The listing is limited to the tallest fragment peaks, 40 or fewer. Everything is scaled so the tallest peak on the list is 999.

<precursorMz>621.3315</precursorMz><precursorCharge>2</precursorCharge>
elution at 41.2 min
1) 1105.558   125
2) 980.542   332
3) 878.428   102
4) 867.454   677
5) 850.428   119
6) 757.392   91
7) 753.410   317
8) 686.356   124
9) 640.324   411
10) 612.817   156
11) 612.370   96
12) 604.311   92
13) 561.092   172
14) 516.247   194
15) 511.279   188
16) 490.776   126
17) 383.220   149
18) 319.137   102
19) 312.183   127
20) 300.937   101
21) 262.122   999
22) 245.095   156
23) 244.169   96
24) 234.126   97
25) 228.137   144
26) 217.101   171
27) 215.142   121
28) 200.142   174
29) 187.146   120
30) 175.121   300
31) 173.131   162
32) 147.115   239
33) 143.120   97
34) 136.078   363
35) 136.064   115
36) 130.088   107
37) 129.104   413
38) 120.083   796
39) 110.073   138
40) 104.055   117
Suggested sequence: FNINLEQAHR (prob. 0.99)
Modified residues: none
Chemical formula: C54H84N18O16
Theoretical neutral mass: 1240.6313 Da
Intensity explained: 62%
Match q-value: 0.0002
Measured neutral mass: 1240.648 Da
Order taken from the database: F1-N2
Matched peaks: [(262.122, "b2"), (120.083, "Imm-F"), (867.454, "y7"), (640.324, "y5"), (980.542, "y8"), (753.410, "y6"), (175.121, "y1"), (511.279, "y4"), (200.142, "NI-CO internal"), (245.095, "b2-NH3"), (612.817, "prec-NH3++"), (383.220, "y3"), (228.137, "NI internal"), (110.073, "Imm-H"), (312.183, "y2"), (490.776, "y8++"), (850.428, "y7-NH3"), (234.126, "a2")]

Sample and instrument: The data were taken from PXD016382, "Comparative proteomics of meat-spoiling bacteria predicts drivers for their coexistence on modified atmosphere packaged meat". Experimental condition: material: bacterial cells; medium: meat simulation medium; time: exponential growth phase. Digestion protease: trypsin. Mass spectrometer Q Exactive HF-X, fragmentation HCD.